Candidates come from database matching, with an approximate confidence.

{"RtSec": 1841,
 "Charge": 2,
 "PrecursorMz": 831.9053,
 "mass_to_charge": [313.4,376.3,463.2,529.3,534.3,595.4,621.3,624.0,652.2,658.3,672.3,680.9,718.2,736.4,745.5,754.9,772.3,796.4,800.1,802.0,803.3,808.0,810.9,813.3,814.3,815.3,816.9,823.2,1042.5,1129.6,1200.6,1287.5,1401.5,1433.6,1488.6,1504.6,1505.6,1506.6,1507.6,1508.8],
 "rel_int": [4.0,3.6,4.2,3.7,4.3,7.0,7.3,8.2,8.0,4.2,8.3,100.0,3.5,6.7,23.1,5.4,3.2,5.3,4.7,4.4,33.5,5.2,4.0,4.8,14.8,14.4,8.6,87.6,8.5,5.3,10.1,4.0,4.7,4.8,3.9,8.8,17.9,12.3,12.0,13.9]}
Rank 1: [Acetyl]-MEGGGK[TMT6plex]PNSASNSR (confidence 0.99)
Modified residues: acetylation on the N-terminus and a TMT 6/10/11-plex tag on K6; Theoretical neutral mass: 1661.7994 Da; Intensity explained: 70%; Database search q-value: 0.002; Residues the ladder does not order: K6-N8
Annotated peaks: 376.3: y3 | 463.2: y4 | 534.3: y5 | 595.4: y9++ | 621.3: y6 | 624.0: y10++ | 652.2: y11++ | 680.9: y12++ | 718.2: y7-NH3 | 745.5: y13++ | 803.3: a6 | 813.3: b6-H2O | 814.3: b6-NH3 or y8-H2O | 823.2: parent-H2O++ | 1042.5: b8 | 1129.6: b9 | 1200.6: b10 | 1287.5: b11 | 1401.5: b12 | 1488.6: b13

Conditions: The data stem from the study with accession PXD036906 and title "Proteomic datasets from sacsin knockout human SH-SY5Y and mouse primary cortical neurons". The specimen is from Mus musculus. Peptides were generated by digestion with trypsin. Which fragmentation method? CID. The fragment scans are low resolution (about ±0.5 m/z).